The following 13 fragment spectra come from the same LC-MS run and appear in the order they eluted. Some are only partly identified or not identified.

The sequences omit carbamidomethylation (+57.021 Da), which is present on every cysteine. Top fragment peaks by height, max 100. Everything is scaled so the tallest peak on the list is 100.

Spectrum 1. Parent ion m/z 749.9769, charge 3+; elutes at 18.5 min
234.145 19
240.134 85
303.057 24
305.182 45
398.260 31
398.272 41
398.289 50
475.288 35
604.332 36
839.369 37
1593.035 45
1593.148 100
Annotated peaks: b2-H2O = 240.13; y3 = 305.18; y6 = 604.33; y5 = 475.29; y2 = 234.15
Rank 1: EKTDDTS(+79.97)GEDNDEKEAVASK
Confidence: very low, 30%
Other possibilities: EKTDDT(+79.97)SGEDNDEKEAVASK (very low, 15%); EKT(+79.97)DDTSGEDNDEKEAVASK (very low, 10%)
Too few site-determining ions to place the modification firmly.

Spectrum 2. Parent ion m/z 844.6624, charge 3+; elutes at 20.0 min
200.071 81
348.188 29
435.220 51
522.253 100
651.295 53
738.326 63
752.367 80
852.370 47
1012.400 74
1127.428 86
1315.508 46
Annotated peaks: y6 = 522.25; y11 = 1127.43; y10 = 1012.40; y8 = 738.33; y7 = 651.30; y5 = 435.22; y9 = 852.37; y13 = 1315.51; y4 = 348.19
Rank 1: GGGAGGNSDSDNLDSTDCNSESSSGGK
Confidence: fairly high, 90%
Modifications: only the fixed ones
Chemical formula: C92H146N32O50S
Precursor mass error: +2.7 ppm
Bonds covered: 9 of 26

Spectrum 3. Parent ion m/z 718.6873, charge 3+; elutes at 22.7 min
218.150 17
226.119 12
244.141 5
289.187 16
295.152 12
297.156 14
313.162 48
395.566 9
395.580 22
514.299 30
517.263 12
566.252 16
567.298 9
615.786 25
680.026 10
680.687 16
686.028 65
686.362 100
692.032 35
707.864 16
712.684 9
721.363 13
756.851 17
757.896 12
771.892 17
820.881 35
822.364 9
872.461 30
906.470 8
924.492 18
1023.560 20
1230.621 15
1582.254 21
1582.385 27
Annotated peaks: p-H3PO4+++ isotope = 686.36; p-H3PO4+++ = 686.03; b3-H3PO4 = 313.16; b15++ = 820.88; y17++ = 872.46; y5 = 514.30; b11++ = 615.79; y10 = 1023.56; y9 = 924.49; b14++ = 756.85; b15-H3PO4++ = 771.89; y2 = 218.15; b14-H3PO4++ = 707.86; y3 = 289.19; b10++ = 566.25; internal-PQA = 297.16; b10-H3PO4++ = 517.26; internal-QP = 226.12; b7 = 822.36; p-H2O+++ = 712.68; b2 = 244.14
Rank 1: RSS(+79.97)PSARPPDVPGQQPQAAK
Confidence: fairly high, 85%
Modifications: phosphorylation on S3
Chemical formula: C87H145N30O32P
Precursor mass error: +1.0 ppm
Bonds covered: 9 of 19

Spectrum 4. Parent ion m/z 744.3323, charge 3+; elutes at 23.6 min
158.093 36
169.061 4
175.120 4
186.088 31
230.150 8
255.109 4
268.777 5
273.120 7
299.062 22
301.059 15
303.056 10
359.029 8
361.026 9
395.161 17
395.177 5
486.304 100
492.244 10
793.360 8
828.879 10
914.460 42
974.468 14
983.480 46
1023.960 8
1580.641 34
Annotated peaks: y4 = 486.30; y9-H3PO4 = 983.48; y8 = 914.46; a2 = 158.09; b2 = 186.09; y19-H3PO4++ = 974.47; y9-H3PO4++ = 492.24; y15++ = 828.88; internal-TK = 230.15; y14++ = 793.36; b3 = 273.12; b3-H2O = 255.11; b2-NH3 = 169.06; y1 = 175.12
Rank 1: NASSSQASTSTKS(+79.97)PSEDPLTR
Confidence: fairly high, 90%
Modifications: phosphorylation on S13
Chemical formula: C85H144N27O41P
Precursor mass error: +0.0 ppm
Bonds covered: 7 of 20

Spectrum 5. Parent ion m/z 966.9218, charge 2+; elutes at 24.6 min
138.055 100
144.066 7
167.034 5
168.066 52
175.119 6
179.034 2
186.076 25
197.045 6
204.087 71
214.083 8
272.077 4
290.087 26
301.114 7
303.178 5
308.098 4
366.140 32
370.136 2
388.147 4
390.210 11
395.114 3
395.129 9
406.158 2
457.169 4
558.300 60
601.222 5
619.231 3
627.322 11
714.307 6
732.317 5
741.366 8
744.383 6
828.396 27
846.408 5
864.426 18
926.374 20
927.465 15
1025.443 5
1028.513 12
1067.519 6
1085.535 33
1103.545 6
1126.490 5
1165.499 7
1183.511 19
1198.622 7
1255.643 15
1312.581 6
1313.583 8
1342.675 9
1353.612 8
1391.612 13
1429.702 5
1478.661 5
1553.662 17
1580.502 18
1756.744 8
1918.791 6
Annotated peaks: y5 = 558.30; y11-H3PO4 = 1085.54; y8-H3PO4 = 828.40; y8 = 926.37; y11 = 1183.51; y13-H3PO4 = 1255.64; y9-H3PO4 = 927.47; y10-H3PO4 = 1028.51; y3 = 390.21; y6-H3PO4 = 627.32; y14-H3PO4 = 1342.68; y13 = 1353.61; y7-H3PO4 = 741.37; b3-H2O = 214.08; y11-H2O = 1165.50; b4-H2O = 301.11; y12-H3PO4 = 1198.62; y1 = 175.12; y2 = 303.18; y15-H3PO4 = 1429.70; y9 = 1025.44; y10 = 1126.49; b9-H2O = 732.32; b5-H2O = 388.15; b8-H2O = 619.23; b5 = 406.16
Rank 1: SSGSSSSGLGTVSNS(+79.97)PASQR
Confidence: high, 99%
Modifications: phosphorylation on S15
Chemical formula: C71H122N25O36P
Precursor mass error: +3.5 ppm
Bonds covered: 10 of 19

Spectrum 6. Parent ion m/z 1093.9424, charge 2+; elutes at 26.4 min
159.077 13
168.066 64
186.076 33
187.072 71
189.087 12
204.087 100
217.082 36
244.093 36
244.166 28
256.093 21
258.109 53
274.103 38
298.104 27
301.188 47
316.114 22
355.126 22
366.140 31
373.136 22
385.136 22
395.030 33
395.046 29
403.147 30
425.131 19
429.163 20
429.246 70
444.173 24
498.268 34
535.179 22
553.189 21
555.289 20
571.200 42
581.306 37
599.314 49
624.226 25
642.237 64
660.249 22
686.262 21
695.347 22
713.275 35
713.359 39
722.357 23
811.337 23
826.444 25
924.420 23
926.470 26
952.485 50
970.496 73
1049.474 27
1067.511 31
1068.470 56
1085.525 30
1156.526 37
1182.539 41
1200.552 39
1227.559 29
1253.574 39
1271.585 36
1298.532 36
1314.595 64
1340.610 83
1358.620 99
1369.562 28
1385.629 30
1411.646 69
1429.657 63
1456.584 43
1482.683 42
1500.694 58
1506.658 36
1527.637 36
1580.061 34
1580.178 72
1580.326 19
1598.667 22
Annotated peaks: y15-H3PO4 = 1358.62; y11-H3PO4 = 970.50; internal-EG = 187.07; y5 = 429.25; b7-H2O = 642.24; y16-H3PO4 = 1429.66; y17-H3PO4 = 1500.69; y11 = 1068.47; internal-GEA = 258.11; y7-H3PO4 = 599.31; y3 = 301.19; b6-H2O = 571.20; y8-H3PO4 = 713.36; y13-H3PO4 = 1200.55; b3 = 274.10; y13 = 1298.53; y14-H3PO4 = 1271.59; b2 = 217.08; y16 = 1527.64; internal-GEG = 244.09; b8-H2O = 713.28; y6-H3PO4 = 498.27; b4 = 403.15; y12-H3PO4 = 1085.53; y14 = 1369.56; y2 = 244.17; internal-EGE-H2O = 298.10; y9-H3PO4 = 826.44; y9 = 924.42; y8 = 811.34; b4-H2O = 385.14; b7 = 660.25; y17 = 1598.67; internal-EGEG = 373.14; internal-EGE = 316.11; b3-H2O = 256.09; internal-AS = 159.08; a2 = 189.09
Rank 1: SEGEGEAASADDGSLNTS(+79.97)GAGPK
Confidence: high, 98%
Modifications: phosphorylation on S18
Chemical formula: C82H132N25O43P
Precursor mass error: +2.5 ppm
Bonds covered: 13 of 22

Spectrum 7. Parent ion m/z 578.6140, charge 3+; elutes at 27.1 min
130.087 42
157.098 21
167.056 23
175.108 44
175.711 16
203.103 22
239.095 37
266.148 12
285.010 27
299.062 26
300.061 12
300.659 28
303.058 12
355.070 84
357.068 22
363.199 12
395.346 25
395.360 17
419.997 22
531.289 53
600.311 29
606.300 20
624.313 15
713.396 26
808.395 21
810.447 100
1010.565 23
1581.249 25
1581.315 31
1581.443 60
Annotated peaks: y8-H3PO4 = 810.45; y5 = 531.29; a2 = 175.11; y6-H3PO4 = 600.31; y6-H3PO4++ = 300.66; y7-H3PO4 = 713.40; y10-H3PO4 = 1010.57; b2 = 203.10; b8-H2O = 808.40; y5++ = 266.15; y3 = 363.20
Rank 1: TTSQAHSLPLS(+79.97)PASTR
Confidence: fairly high, 90%
Modifications: phosphorylation on S11
Chemical formula: C69H117N22O28P
Precursor mass error: +3.3 ppm
Bonds covered: 3 of 15

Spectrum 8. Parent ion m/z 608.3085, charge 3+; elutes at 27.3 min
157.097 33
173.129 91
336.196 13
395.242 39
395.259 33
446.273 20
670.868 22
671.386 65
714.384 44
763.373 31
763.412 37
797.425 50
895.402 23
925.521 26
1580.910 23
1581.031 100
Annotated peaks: a2 = 173.13; y6 = 671.39; y8-H3PO4 = 797.43; y14-H3PO4++ = 714.38; y14++ = 763.37; y9-H3PO4 = 925.52; y8 = 895.40; y13-H3PO4++ = 670.87; y4 = 446.27; y6++ = 336.20
Rank 1: SLPSSSQLKGS(+79.97)PQAISR
Confidence: fairly high, 90%
Modifications: phosphorylation on S11
Chemical formula: C73H128N23O29P
Precursor mass error: +2.8 ppm
Bonds covered: 4 of 16

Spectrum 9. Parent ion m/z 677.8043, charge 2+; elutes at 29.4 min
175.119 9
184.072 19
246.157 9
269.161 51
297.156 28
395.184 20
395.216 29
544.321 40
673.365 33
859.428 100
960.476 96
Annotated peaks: y8 = 859.43; y9 = 960.48; y5 = 544.32; y6 = 673.37; b3-H3PO4 = 297.16; b2-H3PO4 = 184.07; y2 = 246.16; y1 = 175.12
Rank 1: NS(+79.97)LTGEEGQLAR
Confidence: high, 99%
Modifications: phosphorylation on S2
Chemical formula: C51H88N17O24P
Precursor mass error: +1.1 ppm
Bonds covered: 6 of 11

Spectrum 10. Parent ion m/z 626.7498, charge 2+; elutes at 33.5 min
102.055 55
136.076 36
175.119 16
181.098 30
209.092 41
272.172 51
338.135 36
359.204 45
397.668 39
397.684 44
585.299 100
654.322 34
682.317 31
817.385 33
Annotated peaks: y5 = 585.30; imm. E = 102.06; y2 = 272.17; y3 = 359.20; b2 = 209.09; b3 = 338.14; imm. Y = 136.08; y6-H3PO4 = 654.32; y7-H3PO4 = 817.39; a2 = 181.10; y1 = 175.12
Rank 1: (-17.03)-QPEYS(+79.97)PESPR
Confidence: high, 99%
Modifications: cyclisation to pyroglutamate on the N-terminus and phosphorylation on S5
Chemical formula: C51H74N13O22P
Precursor mass error: +3.3 ppm
Bonds covered: 6 of 9

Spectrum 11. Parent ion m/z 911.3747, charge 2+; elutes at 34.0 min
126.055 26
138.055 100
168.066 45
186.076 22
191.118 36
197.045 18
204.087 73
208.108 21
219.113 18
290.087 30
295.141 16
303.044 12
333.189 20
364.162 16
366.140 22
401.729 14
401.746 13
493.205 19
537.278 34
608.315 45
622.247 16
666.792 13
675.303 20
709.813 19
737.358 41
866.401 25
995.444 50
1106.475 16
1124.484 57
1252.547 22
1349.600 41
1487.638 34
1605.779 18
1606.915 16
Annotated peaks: y10 = 1124.48; y9 = 995.44; y6 = 608.32; y12 = 1349.60; y7 = 737.36; a2 = 191.12; y5 = 537.28; y8 = 866.40; y11 = 1252.55; y3 = 333.19; y12++ = 675.30; y13-H3PO4++ = 709.81; b2 = 219.11; y10-H2O = 1106.48; y12-NH3++ = 666.79
Rank 1: AFSS(+79.97)PQEEEEAGFTGR
Confidence: fairly high, 95%
Modifications: phosphorylation on S4
Chemical formula: C74H109N20O32P
Precursor mass error: +5.2 ppm
Bonds covered: 10 of 15

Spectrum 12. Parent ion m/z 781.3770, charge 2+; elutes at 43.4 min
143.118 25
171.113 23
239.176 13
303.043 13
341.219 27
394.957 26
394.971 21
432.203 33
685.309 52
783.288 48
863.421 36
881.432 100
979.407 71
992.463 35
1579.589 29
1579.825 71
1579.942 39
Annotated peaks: y8-H3PO4 = 881.43; y8 = 979.41; y6-H3PO4 = 685.31; y6 = 783.29; y3 = 432.20; b4 = 341.22; a2 = 143.12; b2 = 171.11
Rank 1: GLLGLEPVPSS(+79.97)PCR
Confidence: medium, 75%
Other possibilities: GLLGLEPVPS(+79.97)SPCR (very low, 15%)
Too few site-determining ions to place the modification firmly.

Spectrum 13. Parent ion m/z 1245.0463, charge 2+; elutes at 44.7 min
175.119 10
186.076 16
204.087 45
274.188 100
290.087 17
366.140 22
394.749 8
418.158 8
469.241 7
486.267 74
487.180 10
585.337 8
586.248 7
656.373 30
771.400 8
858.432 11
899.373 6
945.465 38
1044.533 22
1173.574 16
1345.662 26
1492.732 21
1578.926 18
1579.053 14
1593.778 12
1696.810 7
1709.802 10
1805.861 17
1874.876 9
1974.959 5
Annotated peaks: y2 = 274.19; y4 = 486.27; y9 = 945.47; y6 = 656.37; y13 = 1345.66; y10 = 1044.53; y14 = 1492.73; y17 = 1805.86; y11 = 1173.57; y15 = 1593.78; y8 = 858.43; y1 = 175.12; y18-H3PO4 = 1874.88; y5 = 585.34; b5 = 418.16; y7 = 771.40; b7-H3PO4 = 586.25; y4-NH3 = 469.24; b10-H3PO4 = 899.37
Rank 1: GSSDAVS(+79.97)PDTFTAEVSSDAVPDVR
Confidence: high, 98%
Modifications: phosphorylation on S7
Chemical formula: C100H158N27O45P
Precursor mass error: +5.5 ppm
Bonds covered: 15 of 23

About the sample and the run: Sample from Homo sapiens. The study examines how the DNA double strand break inducer etoposide changes phosphorylation of the NF-kB subunit RelA and its binding partners over time in U2OS cells. HA-RelA was immunoprecipitated from cells treated with etoposide for 30, 60 or 120 min or with DMSO vehicle, with three biological replicates each. Phosphopeptides were then quantified label-free. Conditions of this sample: strain: U2OS; material: cells; genotype: stable HA-RelA expression; treatment: vehicle (DMSO); dose: 0.1% DMSO; time: 120 min; medium: DMEM with 10% FBS; extract: anti-HA RelA immunoprecipitation, TiO2 phosphopeptide enrichment. Proteolytic enzyme: trypsin. Which instrument and fragmentation? Q Exactive HF and HCD.